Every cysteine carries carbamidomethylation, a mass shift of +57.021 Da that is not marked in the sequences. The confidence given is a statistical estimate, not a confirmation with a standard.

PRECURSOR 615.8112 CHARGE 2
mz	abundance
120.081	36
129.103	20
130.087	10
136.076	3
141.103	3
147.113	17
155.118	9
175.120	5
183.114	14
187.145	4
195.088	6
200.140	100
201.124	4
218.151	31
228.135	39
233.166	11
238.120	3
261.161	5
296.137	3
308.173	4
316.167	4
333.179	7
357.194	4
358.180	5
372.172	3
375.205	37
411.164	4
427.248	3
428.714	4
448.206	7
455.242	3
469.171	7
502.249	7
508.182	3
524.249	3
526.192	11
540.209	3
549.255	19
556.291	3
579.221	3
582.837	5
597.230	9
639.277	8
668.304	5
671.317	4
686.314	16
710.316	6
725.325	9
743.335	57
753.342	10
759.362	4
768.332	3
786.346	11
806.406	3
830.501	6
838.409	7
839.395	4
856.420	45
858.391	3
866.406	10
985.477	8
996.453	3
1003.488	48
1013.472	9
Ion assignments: y1 (147.113), y2 (218.151), y3 (333.179), y4 (448.206), y5 (549.255), y6 (686.314), y7 (743.335), y7^2 (372.172), y8 (856.420), y8^2 (428.714), y9 (1003.488), y9^2 (502.249), b2 (228.135), b3 (375.205), b9 (1013.472), y1-H2O (129.103), y1-NH3 (130.087), y2-NH3 (201.124), y6-H2O (668.304), y7-H2O (725.325), y8-H2O (838.409), y8-NH3 (839.395), y9-H2O (985.477), b3-H2O (357.194), b3-NH3 (358.180), b9-NH3 (996.453), a2 (200.140), internal-GH (195.088), internal-LF-CO (233.166), internal-LF (261.161), internal-GHT (296.137), internal-LGH (308.173), internal-GHTD (411.164), internal-FLGH (455.242), internal-HTDD (469.171), imm(F) (120.081)
Top candidate: NLFLGHTDDAK
How sure: very high, 99%
Elemental formula: C54H83N15O18 | Calculated mass: 1229.6041 Da | Precursor mass error: +3.1 ppm | Share of listed intensity explained: 79% | Protein match: Haptoglobin (LOC113935937, A0A6J2EZV6) | Position in protein: 191-201 | Taxon: Zalophus californianus | Observed mass: 1229.608 Da

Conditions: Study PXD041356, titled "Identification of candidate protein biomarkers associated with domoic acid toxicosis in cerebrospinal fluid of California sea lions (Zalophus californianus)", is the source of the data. The sample material stems from Zalophus californianus. Experimental condition: material: cerebrospinal fluid; setting: stranded animals in rehabilitation, collected post-mortem. The digesting enzyme was trypsin. Acquisition was done on Orbitrap Fusion Lumos.